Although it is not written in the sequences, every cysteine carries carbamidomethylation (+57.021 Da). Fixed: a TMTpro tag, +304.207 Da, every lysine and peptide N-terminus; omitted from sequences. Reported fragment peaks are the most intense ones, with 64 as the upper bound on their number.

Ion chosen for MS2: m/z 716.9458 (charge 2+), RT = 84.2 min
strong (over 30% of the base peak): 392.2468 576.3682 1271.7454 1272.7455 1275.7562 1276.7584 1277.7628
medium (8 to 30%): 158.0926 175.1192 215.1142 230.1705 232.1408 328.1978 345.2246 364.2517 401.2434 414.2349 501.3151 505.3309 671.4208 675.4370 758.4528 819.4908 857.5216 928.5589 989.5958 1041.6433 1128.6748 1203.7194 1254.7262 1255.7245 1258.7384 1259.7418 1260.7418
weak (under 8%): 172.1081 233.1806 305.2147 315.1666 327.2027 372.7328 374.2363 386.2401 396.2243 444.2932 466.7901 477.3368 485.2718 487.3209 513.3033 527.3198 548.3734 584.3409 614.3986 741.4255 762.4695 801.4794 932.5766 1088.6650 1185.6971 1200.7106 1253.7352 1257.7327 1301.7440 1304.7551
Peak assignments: y1 +R = 175.12, y2 +G = 232.14, y3 +I = 345.22, y4 +V = 444.29, y5 +G = 501.32, y6 +L = 614.40, y7 +G = 671.42, y8 +S = 758.45, y9 +V = 857.52, y10 +A = 928.56, y11 +L = 1041.64, b1 +S = 392.25, b2 +L = 505.33, b3 +A = 576.37, b4 +V = 675.44, b5 +S = 762.47, b6 +G = 819.49, b7 +L = 932.58, b8 +G = 989.60, b9 +V = 1088.67, y1-NH3 = 158.09, y2-NH3 = 215.11, y3-NH3 = 328.20, y8-NH3 = 741.43, b2-H2O = 487.32, b6-H2O = 801.48, a1 = 364.25, a2 = 477.34, a3 = 548.37, int. AVSG = 315.17, int. GLGV = 327.20, tag ion = 305.21
Best candidate: SLAVSGLGVIGR, almost certain, 99%
Error: +2.5 ppm
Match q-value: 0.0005
Source protein: DNA topoisomerase 2-beta (Top2b, Q64511)
Taxon: Mus musculus
Neutral mass: 1431.877 Da

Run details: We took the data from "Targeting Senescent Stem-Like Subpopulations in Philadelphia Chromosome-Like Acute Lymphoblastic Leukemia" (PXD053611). Sample source (organism): Mus musculus. Sample details: run type: fraction series; material: leukemia cells from xenograft; health: CRLF2-rearranged Ph-like B-cell acute lymphoblastic leukemia; treatment: ruxolitinib in vivo; extract: TiO2 phosphopeptide enrichment; mixed channels: ruxolitinib 0, 3, 7, 28, 56 days in two xenograft models; fraction: 4. enzyme=trypsin. Note that the data were acquired on Q Exactive HF with HCD fragmentation.